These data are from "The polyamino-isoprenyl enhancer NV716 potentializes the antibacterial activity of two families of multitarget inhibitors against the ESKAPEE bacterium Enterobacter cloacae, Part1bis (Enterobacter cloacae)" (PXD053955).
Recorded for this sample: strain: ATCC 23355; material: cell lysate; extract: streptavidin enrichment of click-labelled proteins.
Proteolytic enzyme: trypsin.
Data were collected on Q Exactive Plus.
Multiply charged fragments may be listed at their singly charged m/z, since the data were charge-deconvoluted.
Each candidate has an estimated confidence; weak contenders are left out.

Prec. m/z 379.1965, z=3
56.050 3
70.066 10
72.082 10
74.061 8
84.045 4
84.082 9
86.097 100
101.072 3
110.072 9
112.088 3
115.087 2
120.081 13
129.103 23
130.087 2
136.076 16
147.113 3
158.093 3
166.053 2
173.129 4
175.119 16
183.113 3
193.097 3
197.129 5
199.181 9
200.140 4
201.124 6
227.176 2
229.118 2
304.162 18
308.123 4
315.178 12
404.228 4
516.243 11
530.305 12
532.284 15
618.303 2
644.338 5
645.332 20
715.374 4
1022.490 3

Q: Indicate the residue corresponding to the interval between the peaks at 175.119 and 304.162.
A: The separation is 129.043, consistent with glutamate (E) at residue mass 129.043.

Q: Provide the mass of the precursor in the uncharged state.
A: 1134.568 Da, found by subtracting 1.00728 from the m/z and multiplying the difference by 3.

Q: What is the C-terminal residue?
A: R (arginine).

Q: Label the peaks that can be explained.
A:
y1: 175.119
y2: 304.162
y4: 516.243
y5: 644.338
y6: 715.374
y9: 1022.490
b2: 201.124
y1-NH3: 158.093
b2-H2O: 183.113
a2: 173.129
internal AK: 200.140
internal SGY: 308.123
imm. P: 70.066
imm. E-H2O: 84.045
imm. K-NH3: 84.082
imm. L/I: 86.097
imm. R-NH3: 112.088
imm. Y: 136.076

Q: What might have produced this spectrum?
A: LSGYAKPDER, confident, 99%

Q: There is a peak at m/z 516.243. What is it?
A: m/z 516.243 is labelled y4, which refers to the last 4 residues (PDER), charge 1+.

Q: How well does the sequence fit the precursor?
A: The error is +0.6 ppm, given a calculated m/z of 379.1963.